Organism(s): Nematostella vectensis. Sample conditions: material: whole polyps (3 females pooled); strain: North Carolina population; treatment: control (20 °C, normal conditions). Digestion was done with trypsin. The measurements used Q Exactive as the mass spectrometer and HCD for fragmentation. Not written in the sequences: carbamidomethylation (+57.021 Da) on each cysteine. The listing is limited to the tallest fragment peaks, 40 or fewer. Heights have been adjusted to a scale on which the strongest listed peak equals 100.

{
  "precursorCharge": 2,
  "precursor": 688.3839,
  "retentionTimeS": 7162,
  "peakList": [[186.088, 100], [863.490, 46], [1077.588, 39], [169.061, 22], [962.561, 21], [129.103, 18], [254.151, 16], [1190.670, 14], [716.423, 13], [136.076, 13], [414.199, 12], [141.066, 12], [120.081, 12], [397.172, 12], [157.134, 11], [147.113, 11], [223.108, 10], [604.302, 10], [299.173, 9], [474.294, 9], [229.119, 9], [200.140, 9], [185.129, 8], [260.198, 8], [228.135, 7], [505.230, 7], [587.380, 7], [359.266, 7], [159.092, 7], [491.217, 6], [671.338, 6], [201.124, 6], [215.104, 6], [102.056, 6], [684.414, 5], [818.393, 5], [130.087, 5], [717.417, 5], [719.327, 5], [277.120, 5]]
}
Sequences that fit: {"ANIDVFELDVIK": "99%"}
Molecular formula: C63H102N14O20; Matched intensity: 79%; Precursor neutral mass: 1374.753 Da
Peaks accounted for:
147.113 → y1
260.198 → y2
359.266 → y3
474.294 → y4
587.380 → y5
716.423 → y6
863.490 → y7
962.561 → y8
1077.588 → y9
1190.670 → y10
186.088 → b2
299.173 → b3
414.199 → b4
129.103 → y1-H2O
130.087 → y1-NH3
169.061 → b2-NH3
397.172 → b4-NH3
200.140 → internal NI-CO
201.124 → internal ID-CO
215.104 → internal DV
228.135 → internal NI
229.119 → internal ID
277.120 → internal FE
491.217 → internal DVFE
505.230 → internal FELD
102.056 → imm(E)
120.081 → imm(F)